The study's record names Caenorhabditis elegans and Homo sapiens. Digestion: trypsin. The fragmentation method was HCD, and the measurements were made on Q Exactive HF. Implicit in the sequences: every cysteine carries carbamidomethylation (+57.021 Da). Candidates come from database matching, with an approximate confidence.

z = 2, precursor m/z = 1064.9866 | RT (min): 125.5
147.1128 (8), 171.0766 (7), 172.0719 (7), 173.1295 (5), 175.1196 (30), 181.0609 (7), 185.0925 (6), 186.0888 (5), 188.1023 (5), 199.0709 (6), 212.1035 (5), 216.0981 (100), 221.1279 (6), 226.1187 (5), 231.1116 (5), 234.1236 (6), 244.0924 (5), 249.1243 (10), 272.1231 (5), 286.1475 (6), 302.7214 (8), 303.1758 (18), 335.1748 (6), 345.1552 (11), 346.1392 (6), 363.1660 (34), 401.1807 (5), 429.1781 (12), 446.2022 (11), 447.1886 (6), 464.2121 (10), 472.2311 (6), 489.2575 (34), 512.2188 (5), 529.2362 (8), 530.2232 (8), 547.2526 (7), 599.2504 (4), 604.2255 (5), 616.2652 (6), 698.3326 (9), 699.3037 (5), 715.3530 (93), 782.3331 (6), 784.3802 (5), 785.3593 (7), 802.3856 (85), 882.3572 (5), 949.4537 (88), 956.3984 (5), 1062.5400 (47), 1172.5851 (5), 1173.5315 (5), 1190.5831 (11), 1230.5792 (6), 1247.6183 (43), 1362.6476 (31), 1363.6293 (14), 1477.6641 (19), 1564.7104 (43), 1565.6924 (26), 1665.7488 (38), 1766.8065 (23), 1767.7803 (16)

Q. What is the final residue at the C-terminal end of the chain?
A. Arginine, R.

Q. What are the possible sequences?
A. TNFTTSDDGQIFSPEWQR - 99%

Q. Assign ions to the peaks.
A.
m/z 175.1196: y1
m/z 303.1758: y2
m/z 489.2575: y3
m/z 715.3530: y5
m/z 802.3856: y6
m/z 949.4537: y7
m/z 1062.5400: y8
m/z 1190.5831: y9
m/z 1247.6183: y10
m/z 1362.6476: y11
m/z 1477.6641: y12
m/z 1564.7104: y13
m/z 1665.7488: y14
m/z 1766.8065: y15
m/z 216.0981: b2
m/z 363.1660: b3
m/z 464.2121: b4
m/z 882.3572: b8
m/z 286.1475: y2-NH3
m/z 472.2311: y3-NH3
m/z 698.3326: y5-NH3
m/z 784.3802: y6-H2O
m/z 785.3593: y6-NH3
m/z 1172.5851: y9-H2O
m/z 1230.5792: y10-NH3
m/z 199.0709: b2-NH3
m/z 345.1552: b3-H2O
m/z 346.1392: b3-NH3
m/z 446.2022: b4-H2O
m/z 447.1886: b4-NH3
m/z 547.2526: b5-H2O
m/z 188.1023: a2
m/z 335.1748: a3
m/z 185.0925: int(SP)
m/z 186.0888: int(GQ)
m/z 221.1279: int(FT-CO)
m/z 231.1116: int(FT-H2O)
m/z 249.1243: int(FT)

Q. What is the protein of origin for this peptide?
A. DNA topoisomerase (top-3b, H1UBJ9, Caenorhabditis elegans), residues 246 to 263.

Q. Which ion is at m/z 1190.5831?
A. The ion at m/z 1190.5831 is y9, corresponding to the last 9 residues (QIFSPEWQR), charge 1+.